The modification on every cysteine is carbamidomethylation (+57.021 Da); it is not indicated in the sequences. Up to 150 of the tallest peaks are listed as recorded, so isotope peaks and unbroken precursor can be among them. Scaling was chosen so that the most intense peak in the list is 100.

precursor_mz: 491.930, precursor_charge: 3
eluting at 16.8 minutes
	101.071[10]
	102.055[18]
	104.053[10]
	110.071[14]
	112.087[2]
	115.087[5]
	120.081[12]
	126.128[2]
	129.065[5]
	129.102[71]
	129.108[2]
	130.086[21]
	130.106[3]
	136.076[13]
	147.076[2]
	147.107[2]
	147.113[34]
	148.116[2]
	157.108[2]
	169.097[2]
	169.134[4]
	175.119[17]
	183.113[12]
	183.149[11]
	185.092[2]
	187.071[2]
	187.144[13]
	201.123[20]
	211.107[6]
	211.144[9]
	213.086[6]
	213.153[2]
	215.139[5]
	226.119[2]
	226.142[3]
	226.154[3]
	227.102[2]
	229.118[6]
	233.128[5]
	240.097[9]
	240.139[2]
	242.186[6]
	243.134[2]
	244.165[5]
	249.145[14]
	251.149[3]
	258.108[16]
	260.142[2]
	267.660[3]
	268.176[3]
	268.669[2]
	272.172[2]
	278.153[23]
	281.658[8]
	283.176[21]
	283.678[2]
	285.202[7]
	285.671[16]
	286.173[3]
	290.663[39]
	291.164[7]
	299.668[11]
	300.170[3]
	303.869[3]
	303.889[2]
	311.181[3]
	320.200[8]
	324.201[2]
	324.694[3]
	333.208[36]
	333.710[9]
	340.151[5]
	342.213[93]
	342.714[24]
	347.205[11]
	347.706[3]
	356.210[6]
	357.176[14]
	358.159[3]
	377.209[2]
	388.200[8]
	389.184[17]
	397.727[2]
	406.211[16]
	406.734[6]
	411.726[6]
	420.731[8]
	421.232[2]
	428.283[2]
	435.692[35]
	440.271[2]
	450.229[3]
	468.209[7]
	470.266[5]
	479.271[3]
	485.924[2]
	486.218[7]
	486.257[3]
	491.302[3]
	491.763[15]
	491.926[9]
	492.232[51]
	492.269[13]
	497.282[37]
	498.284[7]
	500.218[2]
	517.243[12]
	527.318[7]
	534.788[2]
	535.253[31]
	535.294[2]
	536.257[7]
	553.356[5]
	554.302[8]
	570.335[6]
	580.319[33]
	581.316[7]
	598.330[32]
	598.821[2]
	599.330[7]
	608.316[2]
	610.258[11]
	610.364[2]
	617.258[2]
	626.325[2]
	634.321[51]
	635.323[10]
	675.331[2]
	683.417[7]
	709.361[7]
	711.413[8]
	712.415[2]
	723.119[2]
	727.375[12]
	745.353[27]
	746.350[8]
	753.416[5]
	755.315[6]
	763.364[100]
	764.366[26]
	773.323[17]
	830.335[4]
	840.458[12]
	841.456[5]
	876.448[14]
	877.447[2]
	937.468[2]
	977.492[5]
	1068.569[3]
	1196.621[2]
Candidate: RKPDTIEVQ(+0.98)QMK
Estimated confidence: secure, 99%
Modified residues: deamidation on Q9
Calculated mass: 1472.7657 Da
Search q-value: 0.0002
Order taken from the database: R1-K2, P3-D4
Peak labels:
* 101.071 = imm(Q)
* 102.055 = imm(E)
* 104.053 = imm(M)
* 112.087 = imm(R-NH3)
* 129.102 = y1-H2O
* 130.086 = y1-NH3
* 130.106 = y1-H2O 13C
* 147.113 = y1
* 148.116 = y1 13C
* 185.092 = internal-PD-CO
* 187.144 = internal-TI-CO
* 201.123 = internal-EV-CO
* 211.107 = internal-EV-H2O
* 213.086 = internal-PD
* 215.139 = internal-TI
* 226.154 = internal-KP
* 229.118 = internal-EV
* 240.139 = b4-H2O^2
* 243.134 = internal-IE
* 249.145 = b4^2
* 258.108 = internal-Q(+0.98)Q
* 260.142 = y2-H2O
* 268.176 = b2-NH3
* 278.153 = y2
* 285.202 = b2
* 290.663 = b5-H2O^2
* 291.164 = b5-H2O^2 13C
* 299.668 = b5^2
* 300.170 = b5^2 13C
* 340.151 = internal-EVQ(+0.98)-H2O
* 347.205 = b6-H2O^2
* 347.706 = b6-H2O^2 13C
* 356.210 = b6^2
* 357.176 = internal-VQ(+0.98)Q
* 358.159 = internal-EVQ(+0.98)
* 388.200 = y3-H2O
* 389.184 = y3-NH3
* 406.211 = y3
* 411.726 = b7-H2O^2
* 420.731 = b7^2
* 421.232 = b7^2 13C
* 470.266 = b8^2
* 479.271 = b4-H2O
* 485.924 = precursor-H2O^3
* 486.218 = internal-EVQ(+0.98)Q
* 486.257 = precursor-NH3^3
* 491.926 = precursor^3
* 497.282 = b4
* 498.284 = b4 13C
* 517.243 = y4-H2O
* 534.788 = b9^2
* 535.253 = y4
* 535.294 = b9^2 13C
* 536.257 = y4 13C
* 570.335 = a5
* 580.319 = b5-H2O
* 598.330 = b5
* 598.821 = b10^2
* 599.330 = b5 13C
* 634.321 = y5
* 635.323 = y5 13C
* 683.417 = a6
* 711.413 = b6
* 712.415 = b6 13C
* 745.353 = y6-H2O
* 746.350 = y6-H2O 13C
* 763.364 = y6
* 764.366 = y6 13C
* 840.458 = b7
* 841.456 = b7 13C
* 876.448 = y7
* 877.447 = y7 13C
* 977.492 = y8
* 1068.569 = b9
* 1196.621 = b10

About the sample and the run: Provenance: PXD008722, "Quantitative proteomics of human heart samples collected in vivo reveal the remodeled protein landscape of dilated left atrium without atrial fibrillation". Sample origin: Homo sapiens. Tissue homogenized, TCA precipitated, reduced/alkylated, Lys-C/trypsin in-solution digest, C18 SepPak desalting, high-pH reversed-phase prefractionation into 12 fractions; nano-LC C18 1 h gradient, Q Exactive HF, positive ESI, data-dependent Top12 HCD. Experimental condition: material: right atrium biopsy; clinical group: mitral valve regurgitation; fraction: 6. Protein digestion was performed with trypsin. Fragmentation mode: HCD.